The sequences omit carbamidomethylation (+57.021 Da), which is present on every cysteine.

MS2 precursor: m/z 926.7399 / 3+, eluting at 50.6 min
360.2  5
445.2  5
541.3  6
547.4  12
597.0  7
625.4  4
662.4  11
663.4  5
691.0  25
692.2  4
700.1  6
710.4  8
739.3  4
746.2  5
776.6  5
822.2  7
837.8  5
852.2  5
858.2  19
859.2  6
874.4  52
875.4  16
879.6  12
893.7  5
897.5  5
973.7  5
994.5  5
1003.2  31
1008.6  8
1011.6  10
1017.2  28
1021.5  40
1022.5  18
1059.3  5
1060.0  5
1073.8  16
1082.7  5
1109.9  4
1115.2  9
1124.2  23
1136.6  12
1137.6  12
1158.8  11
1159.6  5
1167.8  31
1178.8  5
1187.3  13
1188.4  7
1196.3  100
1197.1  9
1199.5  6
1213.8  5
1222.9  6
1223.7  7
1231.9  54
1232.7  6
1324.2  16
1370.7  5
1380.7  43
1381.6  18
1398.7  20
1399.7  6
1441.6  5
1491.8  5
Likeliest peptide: MGQAGSTISNS(fo)HAQPFDFPDDSQNAK (confidence 55%); else MGQAGSTIS(fo)NSHAQPFDFPDDSQNAK (confidence 25%); else anything else (confidence 20%)
The site of the modification is ambiguous.
Precursor neutral mass: 2777.198 Da
Annotated peaks under the best match:
| m/z | ion |
|---|---|
| 445.2 | b5 |
| 547.4 | y5 |
| 662.4 | y6 |
| 663.4 | y6 iso1 |
| 691.0 | y12++ or b14-H2O++ |
| 700.1 | b14++ |
| 822.2 | b16++ |
| 874.4 | y8 |
| 875.4 | y8 iso1 |
| 879.6 | b17++ |
| 973.7 | y17++ |
| 1017.2 | y18++ |
| 1021.5 | y9 |
| 1022.5 | y9 iso1 |
| 1073.8 | y19++ |
| 1115.2 | y20-H2O++ |
| 1124.2 | y20++ |
| 1136.6 | y10 |
| 1167.8 | y21++ |
| 1187.3 | y22-H2O++ |
| 1196.3 | y22++ |
| 1199.5 | b12 |
| 1231.9 | y23++ |
| 1324.2 | y25++ |
| 1380.7 | y12 |
| 1381.6 | y12 iso1 |
| 1398.7 | b14 |
| 1399.7 | b14 iso1 |

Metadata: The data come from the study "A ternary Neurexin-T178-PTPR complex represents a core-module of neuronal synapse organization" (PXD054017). Organisms in this study: Mus musculus and Rattus norvegicus. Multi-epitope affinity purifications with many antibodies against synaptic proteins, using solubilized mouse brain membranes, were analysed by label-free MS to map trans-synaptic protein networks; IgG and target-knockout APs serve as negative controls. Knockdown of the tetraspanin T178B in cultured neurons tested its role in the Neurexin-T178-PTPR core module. Recorded for this sample: material: brain membrane fraction; treatment: affinity purification with anti-XKR6; method: Orbitrap Elite, CID top10. Proteolysis: trypsin. The fragment scans are low resolution (about ±0.5 m/z).